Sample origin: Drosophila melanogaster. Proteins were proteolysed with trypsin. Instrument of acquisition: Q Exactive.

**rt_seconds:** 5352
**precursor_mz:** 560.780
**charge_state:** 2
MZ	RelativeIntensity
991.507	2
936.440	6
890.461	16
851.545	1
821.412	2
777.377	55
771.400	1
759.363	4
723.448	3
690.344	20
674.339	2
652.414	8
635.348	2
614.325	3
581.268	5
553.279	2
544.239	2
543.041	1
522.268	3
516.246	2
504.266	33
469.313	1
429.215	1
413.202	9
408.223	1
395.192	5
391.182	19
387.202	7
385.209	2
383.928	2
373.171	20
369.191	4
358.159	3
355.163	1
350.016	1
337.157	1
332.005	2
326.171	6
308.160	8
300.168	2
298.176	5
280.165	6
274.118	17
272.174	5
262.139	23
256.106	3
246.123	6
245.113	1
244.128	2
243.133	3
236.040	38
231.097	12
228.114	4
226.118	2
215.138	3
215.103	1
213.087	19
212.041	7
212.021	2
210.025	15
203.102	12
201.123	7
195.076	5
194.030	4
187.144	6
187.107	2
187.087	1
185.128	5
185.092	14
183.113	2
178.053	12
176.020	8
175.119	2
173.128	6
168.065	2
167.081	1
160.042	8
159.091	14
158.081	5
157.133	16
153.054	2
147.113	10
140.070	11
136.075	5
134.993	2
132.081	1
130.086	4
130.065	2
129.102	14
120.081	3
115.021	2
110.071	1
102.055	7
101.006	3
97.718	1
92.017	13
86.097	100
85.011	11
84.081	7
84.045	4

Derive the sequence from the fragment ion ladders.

The precursor appears at m/z 560.780 with charge 2+; its neutral mass is 1119.545 Da.

y series, read from the C-terminus, starting from water plus a proton (19.018):
y1 147.113: +128.095 = K
y2 262.139: +115.026 = D
y3 391.182: +129.043 = E
y4 504.266: +113.084 = L/I
y5 690.344: +186.078 = W
y6 777.377: +87.033 = S
y7 890.461: +113.084 = L/I
y8 991.507: +101.046 = T
From the final y ion to the full peptide (MH+): 129.05 = E

This spectrum was matched to ETISWIEDK, which has a computed mass of 1119.545 Da. Telling L from I takes more than these masses.

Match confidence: 0.99
Labelled peaks:
* 147.113 = y1
* 262.139 = y2
* 391.182 = y3
* 504.266 = y4
* 690.344 = y5
* 777.377 = y6
* 890.461 = y7
* 991.507 = y8
* 231.097 = b2
* 129.102 = y1-18
* 130.086 = y1-17
* 244.128 = y2-18
* 245.113 = y2-17
* 373.171 = y3-18
* 759.363 = y6-18
* 213.087 = b2-18
* 326.171 = b3-18
* 413.202 = b4-18
* 102.055 = a1
* 203.102 = a2
* 173.128 = IS-28 internal
* 183.113 = IS-18 internal
* 187.144 = TI-28 internal
* 201.123 = IS internal
* 215.138 = TI internal
* 243.133 = IE internal
* 246.123 = SW-28 internal
* 256.106 = SW-18 internal
* 272.174 = WI-28 internal
* 274.118 = SW internal
* 300.168 = WI internal
* 358.159 = IED internal
* 369.191 = ISW-18 internal
* 387.202 = ISW internal
* 429.215 = WIE internal
* 516.246 = SWIE internal
* 544.239 = WIED internal
* 84.045 = immonium E-18
* 84.081 = immonium K-17
* 86.097 = immonium L/I
* 159.091 = immonium W